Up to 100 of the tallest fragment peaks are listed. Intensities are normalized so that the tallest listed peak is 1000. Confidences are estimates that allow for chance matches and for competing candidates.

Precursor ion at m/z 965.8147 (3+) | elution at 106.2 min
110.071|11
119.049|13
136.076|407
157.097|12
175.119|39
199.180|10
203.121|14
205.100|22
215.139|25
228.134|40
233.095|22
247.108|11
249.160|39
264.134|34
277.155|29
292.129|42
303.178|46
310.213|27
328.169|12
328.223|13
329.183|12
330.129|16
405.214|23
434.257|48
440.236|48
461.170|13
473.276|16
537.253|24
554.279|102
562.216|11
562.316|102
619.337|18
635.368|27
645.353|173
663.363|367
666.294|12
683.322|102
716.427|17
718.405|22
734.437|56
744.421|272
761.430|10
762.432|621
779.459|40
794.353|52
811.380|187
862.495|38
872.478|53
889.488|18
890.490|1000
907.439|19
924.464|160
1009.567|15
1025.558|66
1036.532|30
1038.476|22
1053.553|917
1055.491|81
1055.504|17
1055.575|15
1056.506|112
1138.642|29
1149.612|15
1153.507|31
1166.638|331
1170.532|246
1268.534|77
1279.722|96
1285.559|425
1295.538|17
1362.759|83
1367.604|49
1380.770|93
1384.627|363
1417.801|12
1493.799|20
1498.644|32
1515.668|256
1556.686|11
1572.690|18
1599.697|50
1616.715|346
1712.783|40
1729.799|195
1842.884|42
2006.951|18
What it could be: {"(tmtpro)-EQTVQYILTMVDDMLQENHQR": "99%"}
Elemental formula: C117[13C]7H200N32[15N]2O41S2 | Precursor error: -0.2 ppm | Precursor neutral mass: 2894.422 Da
Ions assigned: imm(H) at 110.071 | imm(Y) at 136.076 | y1 at 175.119 | internal TM-28 at 205.100 | internal LT at 215.139 | internal VQ at 228.134 | internal TM at 233.095 | internal YI-28 at 249.160 | internal QY-28 at 264.134 | internal YI at 277.155 | internal QY at 292.129 | y2 at 303.178 | internal ILT-18 at 310.213 | internal ILT at 328.223 | internal QTV at 329.183 | internal VDD at 330.129 | internal QYI at 405.214 | b1 at 434.257 | y3 at 440.236 | internal MVDD at 461.170 | y4-17 at 537.253 | y4 at 554.279 | b2 at 562.316 | a3 at 635.368 | b3-18 at 645.353 | b3 at 663.363 | y5-17 at 666.294 | y5 at 683.322 | a4 at 734.437 | b4-18 at 744.421 | b4 at 762.432 | y6-17 at 794.353 | y6 at 811.380 | a5 at 862.495 | b5-18 at 872.478 | b5 at 890.490 | y7-17 at 907.439 | y7 at 924.464 | a6 at 1025.558 | b6-17 at 1036.532 | y8-17 at 1038.476 | b6 at 1053.553 | y8 at 1055.504 | a7 at 1138.642 | b7-17 at 1149.612 | y9-17 at 1153.507 | b7 at 1166.638 | y9 at 1170.532 | y10-17 at 1268.534 | b8 at 1279.722 | y10 at 1285.559 | b9-18 at 1362.759 | y11-17 at 1367.604 | b9 at 1380.770 | y11 at 1384.627 | b10-18 at 1493.799 | y12-17 at 1498.644 | y12 at 1515.668 | y13-17 at 1599.697 | y13 at 1616.715 | y14-17 at 1712.783 | y14 at 1729.799 | y15 at 1842.884

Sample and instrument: The sample under study is from Rattus norvegicus. Conditions of this sample: material: hippocampus; time: young adult (8 weeks old at start); tmt mix: ethanol gavage and water gavage rats; fraction: 12. Protease used: trypsin. Acquisition instrument: Q Exactive HF.